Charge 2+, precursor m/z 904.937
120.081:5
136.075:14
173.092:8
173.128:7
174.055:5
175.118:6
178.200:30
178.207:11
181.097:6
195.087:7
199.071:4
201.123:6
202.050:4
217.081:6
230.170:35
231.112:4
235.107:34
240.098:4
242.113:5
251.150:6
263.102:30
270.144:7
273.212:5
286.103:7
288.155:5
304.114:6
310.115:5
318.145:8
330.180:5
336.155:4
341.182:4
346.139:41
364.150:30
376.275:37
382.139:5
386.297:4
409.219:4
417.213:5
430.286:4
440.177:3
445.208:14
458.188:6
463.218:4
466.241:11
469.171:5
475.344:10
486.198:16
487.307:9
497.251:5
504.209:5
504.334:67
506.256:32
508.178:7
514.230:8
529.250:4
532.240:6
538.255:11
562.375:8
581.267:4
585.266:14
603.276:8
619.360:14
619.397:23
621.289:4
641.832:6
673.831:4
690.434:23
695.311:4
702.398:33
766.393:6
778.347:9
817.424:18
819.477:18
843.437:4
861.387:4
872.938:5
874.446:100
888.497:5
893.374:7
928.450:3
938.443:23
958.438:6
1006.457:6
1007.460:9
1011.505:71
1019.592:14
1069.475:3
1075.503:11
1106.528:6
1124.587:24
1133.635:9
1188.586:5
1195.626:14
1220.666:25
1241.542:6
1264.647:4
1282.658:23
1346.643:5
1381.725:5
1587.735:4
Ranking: {"DFTVSALHGDM(ox)DQK(tmt)": "99%"}
Share of listed intensity explained: 62%; Bonds covered: 11 of 13; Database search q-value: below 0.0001; Precursor neutral mass: 1807.859 Da; Order not fixed by the main ion series: D1-F2, S5-A6
Assigned peaks: imm(F) (120.081) | cleaved tag (230.170) | a2 (235.107) | b2 (263.102) | int(TVS-H2O) (270.144) | int(TVS) (288.155) | int(HGD) (310.115) | a3 (336.155) | b3-H2O (346.139) | b3 (364.150) | y1 (376.275) | int(SALH) (409.219) | b4-H2O (445.208) | b4 (463.218) | y2-NH3 (487.307) | y2 (504.334) | y7-CH4SO^2+ (506.256) | y7-H2O^2+ (529.250) | b5-H2O (532.240) | y7^2+ (538.255) | b6-H2O (603.276) | y3 (619.360) | b6 (621.289) | y10-CH4SO^2+ (641.832) | y10^2+ (673.831) | y4-CH4SO (702.398) | y4 (766.393) | y5-CH4SO (817.424) | precursor-CH4SO^2+ (872.938) | y6-CH4SO (874.446) | b9 (928.450) | y6 (938.443) | y7-CH4SO (1011.505) | y7 (1075.503) | y8-CH4SO (1124.587) | y8 (1188.586) | y9-CH4SO (1195.626) | b12-CH4SO (1241.542) | y10-CH4SO (1282.658) | y10 (1346.643) | y11-CH4SO (1381.725)

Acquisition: The sample material stems from Mus musculus. Sample conditions: run type: fraction series; material: liver; genotype: Hlcs floxed; time: 24 h fasted; tmt mix: eGFP-injected control and iCre-injected Hlcs liver knockout; fraction: 12. The protein sample was treated with trypsin for digestion. Recorded with HCD fragmentation (instrument: Orbitrap Fusion Lumos).